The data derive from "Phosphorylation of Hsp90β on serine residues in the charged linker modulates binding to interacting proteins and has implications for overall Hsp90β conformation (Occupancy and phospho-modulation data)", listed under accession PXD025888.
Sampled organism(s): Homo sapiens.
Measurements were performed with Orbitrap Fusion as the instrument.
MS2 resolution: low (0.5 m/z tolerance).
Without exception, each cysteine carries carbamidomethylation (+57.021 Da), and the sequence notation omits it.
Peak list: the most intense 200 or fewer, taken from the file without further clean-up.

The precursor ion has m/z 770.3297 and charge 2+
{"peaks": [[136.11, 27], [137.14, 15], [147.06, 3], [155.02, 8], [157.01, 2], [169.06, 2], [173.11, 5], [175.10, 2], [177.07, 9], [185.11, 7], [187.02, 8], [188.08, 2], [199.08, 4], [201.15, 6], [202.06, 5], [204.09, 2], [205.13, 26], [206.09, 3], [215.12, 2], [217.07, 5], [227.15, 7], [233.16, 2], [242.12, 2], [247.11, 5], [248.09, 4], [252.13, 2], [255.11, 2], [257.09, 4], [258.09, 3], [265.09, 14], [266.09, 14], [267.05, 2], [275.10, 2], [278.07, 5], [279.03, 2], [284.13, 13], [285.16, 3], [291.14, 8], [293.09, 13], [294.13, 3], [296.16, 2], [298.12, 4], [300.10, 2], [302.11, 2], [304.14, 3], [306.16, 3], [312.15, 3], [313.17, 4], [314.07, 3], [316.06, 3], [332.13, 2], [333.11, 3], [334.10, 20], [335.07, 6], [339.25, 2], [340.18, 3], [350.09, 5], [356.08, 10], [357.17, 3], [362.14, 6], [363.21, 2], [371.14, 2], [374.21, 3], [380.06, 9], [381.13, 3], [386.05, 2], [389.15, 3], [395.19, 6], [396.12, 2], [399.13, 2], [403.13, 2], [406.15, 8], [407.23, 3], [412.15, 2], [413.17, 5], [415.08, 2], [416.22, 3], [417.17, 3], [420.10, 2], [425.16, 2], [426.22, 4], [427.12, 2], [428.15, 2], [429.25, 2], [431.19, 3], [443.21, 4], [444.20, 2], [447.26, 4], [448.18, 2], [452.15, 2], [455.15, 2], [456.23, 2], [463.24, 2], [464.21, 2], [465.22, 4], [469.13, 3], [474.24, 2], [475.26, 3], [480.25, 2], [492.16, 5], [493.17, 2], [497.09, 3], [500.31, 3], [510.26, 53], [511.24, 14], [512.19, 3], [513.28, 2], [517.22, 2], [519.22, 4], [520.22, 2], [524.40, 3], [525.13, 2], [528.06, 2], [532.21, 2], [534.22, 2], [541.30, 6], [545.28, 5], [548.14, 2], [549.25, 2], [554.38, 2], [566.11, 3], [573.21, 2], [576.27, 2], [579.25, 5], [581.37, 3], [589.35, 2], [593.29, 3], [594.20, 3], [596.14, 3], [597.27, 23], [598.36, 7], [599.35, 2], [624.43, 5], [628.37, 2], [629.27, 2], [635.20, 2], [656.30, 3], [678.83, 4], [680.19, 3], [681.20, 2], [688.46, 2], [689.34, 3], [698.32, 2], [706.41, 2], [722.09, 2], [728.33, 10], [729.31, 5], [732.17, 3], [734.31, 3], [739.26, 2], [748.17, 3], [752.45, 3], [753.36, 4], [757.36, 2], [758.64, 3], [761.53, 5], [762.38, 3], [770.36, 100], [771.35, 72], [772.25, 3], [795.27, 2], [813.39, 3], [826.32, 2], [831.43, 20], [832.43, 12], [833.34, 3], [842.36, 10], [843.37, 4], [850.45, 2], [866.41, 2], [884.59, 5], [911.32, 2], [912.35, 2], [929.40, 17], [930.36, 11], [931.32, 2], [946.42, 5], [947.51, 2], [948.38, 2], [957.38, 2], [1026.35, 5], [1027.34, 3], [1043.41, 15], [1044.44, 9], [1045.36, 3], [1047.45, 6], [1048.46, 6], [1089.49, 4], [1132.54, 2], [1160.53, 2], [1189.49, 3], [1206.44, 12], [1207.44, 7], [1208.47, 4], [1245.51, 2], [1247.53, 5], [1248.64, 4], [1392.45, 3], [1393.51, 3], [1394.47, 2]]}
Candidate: FGEYNSNMSPEEK(+8.01) (confidence 99%)
PTMs: a heavy SILAC label on K13
Elemental formula: C59[13C]6H94N14[15N]2O25S
Calculated monoisotopic mass: 1538.6439 Da
Precursor error: +0.6 ppm
Species: Homo sapiens
Stretches of unproven order: F1-G2
Assigned peaks: Y immonium 136.11, y1 155.02, a2 177.07, b2-H2O 187.02, b2 205.13, y2 284.13, a3 306.16, b3-H2O 316.06, b3 334.10, y3-H2O 395.19, y3 413.17, y4-H2O 492.16, b4 497.09, y4 510.26, y4 isotope 511.24, y5-H2O 579.25, b5-H2O 593.29, b5-NH3 594.20, y5 597.27, y5 isotope 598.36, b6 698.32, y6 728.33, y6 isotope 729.31, precursor-H2O++ 761.53, b7-NH3 795.27, y7 842.36, y7 isotope 843.37, y8-NH3 912.35, y8 929.40, y8 isotope 930.36, y9 1043.41, y9 isotope 1044.44, y10-NH3 1189.49, y10 1206.44, y10 isotope 1207.44